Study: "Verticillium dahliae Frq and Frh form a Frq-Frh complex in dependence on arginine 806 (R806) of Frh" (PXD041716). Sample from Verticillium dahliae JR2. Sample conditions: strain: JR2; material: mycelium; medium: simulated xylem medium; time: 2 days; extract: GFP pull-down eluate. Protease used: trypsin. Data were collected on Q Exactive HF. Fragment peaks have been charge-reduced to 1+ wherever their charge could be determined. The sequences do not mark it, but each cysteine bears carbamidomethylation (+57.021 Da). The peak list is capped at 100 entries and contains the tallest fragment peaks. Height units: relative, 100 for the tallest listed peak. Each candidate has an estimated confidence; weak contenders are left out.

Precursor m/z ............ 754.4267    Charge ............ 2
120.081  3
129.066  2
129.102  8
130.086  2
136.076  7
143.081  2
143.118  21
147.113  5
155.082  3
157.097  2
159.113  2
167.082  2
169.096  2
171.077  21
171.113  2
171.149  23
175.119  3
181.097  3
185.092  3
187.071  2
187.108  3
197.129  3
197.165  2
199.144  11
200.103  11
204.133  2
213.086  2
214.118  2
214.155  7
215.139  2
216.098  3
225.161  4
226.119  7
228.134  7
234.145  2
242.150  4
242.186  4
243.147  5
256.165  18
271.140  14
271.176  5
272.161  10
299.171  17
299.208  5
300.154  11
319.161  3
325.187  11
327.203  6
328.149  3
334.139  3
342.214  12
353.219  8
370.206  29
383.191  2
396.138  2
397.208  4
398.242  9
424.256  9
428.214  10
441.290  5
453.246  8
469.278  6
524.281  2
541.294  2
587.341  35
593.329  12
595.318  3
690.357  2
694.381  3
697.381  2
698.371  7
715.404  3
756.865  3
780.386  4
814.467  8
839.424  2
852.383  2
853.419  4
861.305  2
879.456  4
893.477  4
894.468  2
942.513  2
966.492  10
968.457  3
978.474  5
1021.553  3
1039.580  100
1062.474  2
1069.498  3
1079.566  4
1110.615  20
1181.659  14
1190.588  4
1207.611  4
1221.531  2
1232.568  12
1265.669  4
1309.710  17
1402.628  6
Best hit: VVGAAAPQVQPTEIK
Conf.: near certain
Molecular formula: C67H114N18O21; Calculated mass: 1506.8406 Da; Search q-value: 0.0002; Organism: Verticillium dahliae; Observed mass: 1506.839 Da
Peaks accounted for: y1 +K 147.113, y5 587.341, y6 +Q 715.404, y7 +V 814.467, y8 +Q 942.513, y9 +P 1039.580, y10 +A 1110.615, y11 +A 1181.659, y13 +GA 1309.710, b2 +VV 199.144, b3 +G 256.165, b4 +A 327.203, b5 +A 398.242, b6 +A 469.278, b8 +PQ 694.381, y1-H2O 129.102, y1-NH3 130.086, y2-H2O 242.186, y6-H2O 697.381, y6-NH3 698.371, a2 171.149, a4 299.208, internal GA 129.066, internal AA 143.081, internal VG 157.097, internal AP 169.096, internal GAA 200.103, internal AAA 214.118, internal PQ 226.119, internal QV 228.134, internal GAAA 271.140, internal VGAA 299.171, internal PQV 325.187, internal PTE 328.149, internal PQVQ 453.246